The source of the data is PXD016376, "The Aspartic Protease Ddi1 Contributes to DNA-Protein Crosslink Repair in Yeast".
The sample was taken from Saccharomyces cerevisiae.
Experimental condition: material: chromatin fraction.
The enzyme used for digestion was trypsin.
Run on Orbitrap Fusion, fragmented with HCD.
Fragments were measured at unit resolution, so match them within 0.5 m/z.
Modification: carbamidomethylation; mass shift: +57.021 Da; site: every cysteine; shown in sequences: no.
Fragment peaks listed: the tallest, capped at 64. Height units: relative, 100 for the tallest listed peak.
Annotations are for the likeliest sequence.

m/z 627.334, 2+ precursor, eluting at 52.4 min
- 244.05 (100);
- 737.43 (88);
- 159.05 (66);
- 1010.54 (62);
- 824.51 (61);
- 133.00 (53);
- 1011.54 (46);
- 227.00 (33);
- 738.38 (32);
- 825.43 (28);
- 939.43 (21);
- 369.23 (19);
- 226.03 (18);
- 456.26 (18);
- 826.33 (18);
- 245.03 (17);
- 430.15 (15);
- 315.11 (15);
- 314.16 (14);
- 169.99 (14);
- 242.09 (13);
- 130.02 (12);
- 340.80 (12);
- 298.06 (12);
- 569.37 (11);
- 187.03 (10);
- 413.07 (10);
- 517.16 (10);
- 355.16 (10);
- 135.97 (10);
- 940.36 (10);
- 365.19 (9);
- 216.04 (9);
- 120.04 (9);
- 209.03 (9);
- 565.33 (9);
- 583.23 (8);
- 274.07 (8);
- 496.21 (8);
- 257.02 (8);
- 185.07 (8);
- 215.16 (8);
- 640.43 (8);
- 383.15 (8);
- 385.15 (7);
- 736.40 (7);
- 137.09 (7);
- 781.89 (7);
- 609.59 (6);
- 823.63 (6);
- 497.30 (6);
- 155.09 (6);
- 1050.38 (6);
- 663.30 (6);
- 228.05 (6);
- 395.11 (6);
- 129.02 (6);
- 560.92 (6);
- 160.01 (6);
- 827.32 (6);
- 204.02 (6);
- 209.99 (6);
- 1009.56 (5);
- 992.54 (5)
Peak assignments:
* 155.09 = y1+
* 242.09 = y2+
* 355.16 = y3+
* 456.26 = y4+
* 569.37 = y5+
* 640.43 = y6+
* 737.43 = y7+
* 369.23 = y7++
* 824.51 = y8+
* 1010.54 = y9+
* 244.05 = b2+
* 430.15 = b3+
* 517.16 = b4+
* 992.54 = y9-H2O+
* 226.03 = b2-H2O+
* 227.00 = b2-NH3+
* 216.04 = a2+
* 413.07 = b3-NH3+ or y8++
* 159.05 = immonium W
* 738.38 = y7+ M+1
* 825.43 = y8+ M+1
* 1011.54 = y9+ M+1
Putative peptide: DQWSPALTLSK[Label:13C(6)15N(2)]
Probability: 99%
Molecular formula: C50[13C]6H88N12[15N]2O18
Cleavages seen: 9 of 10
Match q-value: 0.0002
Neutral mass: 1252.653 Da
Order taken from the database: D1-Q2